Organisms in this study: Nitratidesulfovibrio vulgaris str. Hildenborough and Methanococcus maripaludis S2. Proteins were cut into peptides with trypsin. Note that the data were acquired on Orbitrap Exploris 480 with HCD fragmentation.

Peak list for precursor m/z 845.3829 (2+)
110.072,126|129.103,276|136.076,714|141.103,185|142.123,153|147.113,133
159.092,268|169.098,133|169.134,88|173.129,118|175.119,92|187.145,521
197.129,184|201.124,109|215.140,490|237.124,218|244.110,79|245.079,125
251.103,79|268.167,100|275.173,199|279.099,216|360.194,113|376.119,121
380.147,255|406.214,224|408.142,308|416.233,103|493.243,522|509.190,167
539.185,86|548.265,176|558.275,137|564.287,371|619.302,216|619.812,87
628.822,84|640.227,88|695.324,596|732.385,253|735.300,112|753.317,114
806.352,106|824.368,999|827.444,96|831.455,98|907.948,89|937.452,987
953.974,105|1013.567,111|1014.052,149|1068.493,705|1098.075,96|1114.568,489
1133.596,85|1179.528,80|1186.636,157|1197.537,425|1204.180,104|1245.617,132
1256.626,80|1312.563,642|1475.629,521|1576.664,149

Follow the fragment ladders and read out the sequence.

Precursor m/z 845.3829 at 2+ works out to 1688.751 Da neutral mass.

The y ions, taken from the C-terminus, build up from water plus a proton (19.018):
y1 147.113: +128.095 = K
y? 275.173: +128.060 = a mass that would fit Q, or A + G
y? 406.214: +131.041 = M
y? 493.243: +87.029 = S
y? 564.287: +71.044 = A
y? 695.324: +131.037 = M
y? 824.368: +129.044 = E
y? 937.452: +113.084 = L/I
y? 1068.493: +131.041 = M
y? 1312.563: +244.070 = a mass that would fit D + E, or M(+15.99) + P
y? 1475.629: +163.066 = Y
y? 1576.664: +101.035 = T
From the last y ion to the whole peptide (MH+): 113.09 = L/I

b series | from N-terminus | start H+ (1.007):
b2 215.140: +214.133 = a mass that would fit L/I + T
b? 753.317: +538.177 = a gap (residues unknown)

Putting the steps together: LTY(244.070 Da)MLEMASM(128.060 Da)K. This is not a full sequence. L = Leu or Ile.

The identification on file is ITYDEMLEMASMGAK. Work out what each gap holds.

DE accounts for the 244.070 gap (calc. 244.070).
GA accounts for the 128.060 gap (calc. 128.059).
Whole peptide: calculated 1688.746 Da, measured 1688.751.

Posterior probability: 99%
Explained peaks: 129.103 y1-H2O, 136.076 immonium Y, 147.113 y1, 187.145 a2, 197.129 b2-H2O, 201.124 y2-NH3, 215.140 b2, 245.079 internal-DE, 251.103 internal-YD-CO, 275.173 y3, 279.099 internal-YD, 360.194 b3-H2O, 376.119 internal-DEM, 380.147 internal-TYD, 406.214 y4, 408.142 internal-YDE, 493.243 y5, 509.190 internal-TYDE, 539.185 internal-YDEM, 564.287 y6, 695.324 y7, 735.300 b6-H2O, 753.317 b6, 806.352 y8-H2O, 824.368 y8, 937.452 y9, 1068.493 y10, 1312.563 y12, 1475.629 y13, 1576.664 y14